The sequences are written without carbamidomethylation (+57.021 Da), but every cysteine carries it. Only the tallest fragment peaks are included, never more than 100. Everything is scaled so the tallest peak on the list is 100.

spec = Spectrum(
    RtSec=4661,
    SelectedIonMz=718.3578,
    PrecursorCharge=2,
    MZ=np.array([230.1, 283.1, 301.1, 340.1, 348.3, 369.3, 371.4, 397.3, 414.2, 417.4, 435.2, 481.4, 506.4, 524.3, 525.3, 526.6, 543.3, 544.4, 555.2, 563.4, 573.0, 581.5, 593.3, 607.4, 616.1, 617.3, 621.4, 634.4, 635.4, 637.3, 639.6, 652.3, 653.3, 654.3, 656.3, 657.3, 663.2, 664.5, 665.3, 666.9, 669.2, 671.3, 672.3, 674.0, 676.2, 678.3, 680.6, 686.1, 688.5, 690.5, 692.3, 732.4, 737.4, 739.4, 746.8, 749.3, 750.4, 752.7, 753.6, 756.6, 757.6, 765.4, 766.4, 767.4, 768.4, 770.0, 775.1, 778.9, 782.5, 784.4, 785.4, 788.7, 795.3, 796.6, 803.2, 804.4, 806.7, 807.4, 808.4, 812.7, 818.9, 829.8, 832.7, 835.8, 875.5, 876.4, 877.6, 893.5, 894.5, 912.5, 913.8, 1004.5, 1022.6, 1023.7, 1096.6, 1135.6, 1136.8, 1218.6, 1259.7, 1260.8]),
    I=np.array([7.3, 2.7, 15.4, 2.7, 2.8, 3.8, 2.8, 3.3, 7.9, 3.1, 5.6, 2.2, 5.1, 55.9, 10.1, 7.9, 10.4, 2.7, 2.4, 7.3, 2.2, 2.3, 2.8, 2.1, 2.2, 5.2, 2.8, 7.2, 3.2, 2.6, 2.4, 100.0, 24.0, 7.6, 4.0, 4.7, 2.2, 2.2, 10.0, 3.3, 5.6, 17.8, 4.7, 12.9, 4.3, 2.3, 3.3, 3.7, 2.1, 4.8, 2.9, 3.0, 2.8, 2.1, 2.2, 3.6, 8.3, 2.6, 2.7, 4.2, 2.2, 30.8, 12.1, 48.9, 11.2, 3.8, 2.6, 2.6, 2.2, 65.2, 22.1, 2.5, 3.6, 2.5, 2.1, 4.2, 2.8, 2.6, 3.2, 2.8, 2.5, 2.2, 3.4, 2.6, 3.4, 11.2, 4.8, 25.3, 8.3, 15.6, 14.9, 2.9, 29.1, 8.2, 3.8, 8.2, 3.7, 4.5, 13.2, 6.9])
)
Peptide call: DNALEQIKPSYSA
Probability correct: 99%
Theoretical neutral mass: 1434.6991 Da; Error: +1.4 ppm; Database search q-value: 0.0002; From protein: Vesicle-associated membrane protein-associated protein scs2 (scs2, O60119); Position in protein: 335-347; Observed mass: 1434.701 Da; Order not shown by the fragments: D1-N2, P9-S10
Matched peaks:
m/z 230.1: b2
m/z 283.1: b3-H2O
m/z 301.1: b3
m/z 340.1: y3
m/z 397.3: b4-NH3
m/z 414.2: b4
m/z 524.3: y5
m/z 543.3: b5
m/z 544.4: b5+i
m/z 634.4: y6-H2O
m/z 652.3: y6
m/z 671.3: b6
m/z 672.3: b6+i
m/z 674.0: b12(2+)
m/z 765.4: y7
m/z 767.4: b7-NH3
m/z 768.4: b7-NH3+i
m/z 784.4: b7
m/z 785.4: b7+i
m/z 875.5: y8-H2O
m/z 876.4: y8-NH3
m/z 877.6: y8-NH3+i
m/z 893.5: y8
m/z 912.5: b8
m/z 1004.5: y9-H2O
m/z 1022.6: y9
m/z 1023.7: y9+i
m/z 1096.6: b10
m/z 1135.6: y10
m/z 1136.8: y10+i
m/z 1259.7: b11
m/z 1260.8: b11+i

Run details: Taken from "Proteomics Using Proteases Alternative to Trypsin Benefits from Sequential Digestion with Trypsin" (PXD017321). Species sampled: Schizosaccharomyces pombe OY26. Recorded for this sample: strain: oy26; material: whole cell lysate; extract: in-gel digest with AspN. Peptides were generated by digestion with Asp-N. MS/MS on LTQ Orbitrap Elite, fragmentation by CID. Fragment tolerance: 0.5 m/z.